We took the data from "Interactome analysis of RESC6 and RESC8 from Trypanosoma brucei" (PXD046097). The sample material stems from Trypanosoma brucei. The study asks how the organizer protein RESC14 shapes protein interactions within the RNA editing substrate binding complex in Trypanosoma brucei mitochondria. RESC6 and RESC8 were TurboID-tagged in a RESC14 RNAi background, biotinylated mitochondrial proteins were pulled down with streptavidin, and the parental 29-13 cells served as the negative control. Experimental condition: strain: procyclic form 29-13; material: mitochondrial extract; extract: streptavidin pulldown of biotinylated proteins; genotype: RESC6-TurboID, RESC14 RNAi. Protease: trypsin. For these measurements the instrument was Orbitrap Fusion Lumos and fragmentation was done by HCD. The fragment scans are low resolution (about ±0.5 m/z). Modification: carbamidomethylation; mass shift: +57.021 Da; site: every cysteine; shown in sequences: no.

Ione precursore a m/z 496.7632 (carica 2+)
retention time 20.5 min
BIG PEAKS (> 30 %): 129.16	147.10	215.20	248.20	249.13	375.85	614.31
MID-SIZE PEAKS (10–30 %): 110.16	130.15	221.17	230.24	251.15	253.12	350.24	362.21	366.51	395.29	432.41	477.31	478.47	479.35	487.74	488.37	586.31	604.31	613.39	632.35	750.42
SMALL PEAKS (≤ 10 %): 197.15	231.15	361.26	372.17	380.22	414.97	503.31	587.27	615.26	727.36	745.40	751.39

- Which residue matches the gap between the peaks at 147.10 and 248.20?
  Difference 101.10, in line with threonine (T) (residue mass 101.05).

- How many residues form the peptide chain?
  It contains 8 residues.

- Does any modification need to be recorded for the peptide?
  No.

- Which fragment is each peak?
  147.10 is y1 +K | 248.20 is y2 +T | 361.26 is y3 +L | 613.39 is y5 +DH | 750.42 is y6 +H | 375.85 is y6 2+ | 432.41 is y7 2+ +L | 380.22 is b3 +ELH | 632.35 is b5 +DH | 745.40 is b6 +L | 129.16 is y1-H2O | 362.21 is b3-H2O | 477.31 is b4-H2O | 614.31 is b5-H2O | 727.36 is b6-H2O | 414.97 is b7-H2O 2+ | 215.20 is a2 | 604.31 is a5 | 487.74 is precursor-H2O 2+ | 110.16 is imm(H) | 615.26 is b5-H2O iso1 | 751.39 is y6 iso1

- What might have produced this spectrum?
  ELHDHLTK 99%

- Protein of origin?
  oxoglutarate dehydrogenase (succinyl-transferring) (Tb11.01.1740, Q383T1), residues 198 to 205.